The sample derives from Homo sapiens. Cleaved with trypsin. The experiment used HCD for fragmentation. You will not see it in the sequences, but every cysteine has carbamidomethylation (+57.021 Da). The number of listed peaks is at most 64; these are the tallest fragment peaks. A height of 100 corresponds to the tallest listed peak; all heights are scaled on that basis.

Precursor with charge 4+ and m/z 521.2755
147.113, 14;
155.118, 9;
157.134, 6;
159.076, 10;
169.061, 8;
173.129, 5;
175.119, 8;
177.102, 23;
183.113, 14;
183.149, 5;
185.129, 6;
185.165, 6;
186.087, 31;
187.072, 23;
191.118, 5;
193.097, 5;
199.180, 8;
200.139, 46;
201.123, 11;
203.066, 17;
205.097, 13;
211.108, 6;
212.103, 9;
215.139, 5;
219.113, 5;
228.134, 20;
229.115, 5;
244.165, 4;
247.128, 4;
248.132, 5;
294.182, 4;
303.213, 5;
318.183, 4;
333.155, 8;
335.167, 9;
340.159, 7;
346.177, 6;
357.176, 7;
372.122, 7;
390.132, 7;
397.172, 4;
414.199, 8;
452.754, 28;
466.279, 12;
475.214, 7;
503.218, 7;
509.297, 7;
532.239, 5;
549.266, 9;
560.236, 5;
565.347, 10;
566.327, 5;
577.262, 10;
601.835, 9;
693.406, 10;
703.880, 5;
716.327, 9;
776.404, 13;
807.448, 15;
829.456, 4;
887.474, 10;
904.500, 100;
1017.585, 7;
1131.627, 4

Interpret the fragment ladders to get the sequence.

For precursor m/z 521.2755 and charge 4+: neutral mass 2081.073 Da.

Series: y; read from: C-terminus; start: water plus a proton (19.018):
y1 147.113: +128.095 = K
y2 303.213: +156.100 = R
y3 466.279: +163.066 = Y
y4 565.347: +99.068 = V
y5 693.406: +128.059 = Q
y6 807.448: +114.042 = N
y7 904.500: +97.052 = P
y8 1017.585: +113.085 = L/I
y9 1131.627: +114.042 = N
Taking the last y ion from MH+ leaves 950.45 = an unassigned stretch

Take a proton (1.007) as the start and read the b series from the N-terminus:
b2 228.134: +227.127 = possibly A + R, or L/I + N, or Q + V (order not shown)
b3 357.176: +129.042 = E
b4 414.199: +57.023 = G
b5 577.262: +163.063 = Y

Given the precursor mass, the b ion at 577.262 and the y ion at 1131.627 break bonds that are 374.20 apart: an unassigned stretch

These singly charged ions give only part of the sequence: (227.127 Da)EGY(374.20 Da)NLPNQVYRK. Mass does not tell L from I, so L stands for either.

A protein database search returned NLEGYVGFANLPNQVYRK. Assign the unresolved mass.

227.127 = NL (calculated 227.127)
374.20 = VGFA (calculated 374.195)
Whole peptide: calculated 2081.069 Da, measured 2081.073.

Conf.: firm
Annotation: y1 (147.113), y2 (303.213), y3 (466.279), y4 (565.347), y5 (693.406), y6 (807.448), y7 (904.500), y7²⁺ (452.754), y8 (1017.585), y8²⁺ (509.297), y9 (1131.627), y10²⁺ (601.835), y12²⁺ (703.880), b2 (228.134), b3 (357.176), b4 (414.199), b5 (577.262), y7-NH3 (887.474), b2-NH3 (211.108), b4-NH3 (397.172), b5-NH3 (560.236), b7-NH3 (716.327), a2 (200.139), a5 (549.266), internal EG-CO (159.076), internal EG-H2O (169.061), internal GF-CO (177.102), internal AN (186.087), internal EG (187.072), internal FA-CO (191.118), internal GF (205.097), internal PN (212.103), internal FA (219.113), internal FAN (333.155), internal PNQ (340.159)